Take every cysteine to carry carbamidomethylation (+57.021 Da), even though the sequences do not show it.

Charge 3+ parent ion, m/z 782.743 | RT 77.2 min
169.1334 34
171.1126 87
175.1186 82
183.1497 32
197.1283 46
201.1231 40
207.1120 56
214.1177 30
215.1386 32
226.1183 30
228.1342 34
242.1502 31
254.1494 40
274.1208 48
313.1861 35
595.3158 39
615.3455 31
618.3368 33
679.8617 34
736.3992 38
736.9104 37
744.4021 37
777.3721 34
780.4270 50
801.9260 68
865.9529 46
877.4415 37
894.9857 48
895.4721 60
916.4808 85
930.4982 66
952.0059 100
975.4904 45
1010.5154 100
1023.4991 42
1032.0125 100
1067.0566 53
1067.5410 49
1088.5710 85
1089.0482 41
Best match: AVICATQMLESMITK[Carbamyl]PRPTR
ID confidence: 70%
Other possibilities: something unlisted, 30%
Precursor neutral mass: 2345.207 Da
Fragment ions: 171.1126 [b2], 175.1186 [y1], 615.3455 [y10^2], 679.8617 [y11^2], 736.3992 [y12^2], 801.9260 [y13^2], 865.9529 [y14^2], 916.4808 [y15^2], 952.0059 [y16^2], 1023.4991 [y17-17^2], 1032.0125 [y17^2]

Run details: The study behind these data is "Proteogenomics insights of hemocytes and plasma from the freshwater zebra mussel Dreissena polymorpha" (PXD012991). Organism: Dreissena polymorpha. Enzyme: trypsin. Mass spectrometer: Q Exactive.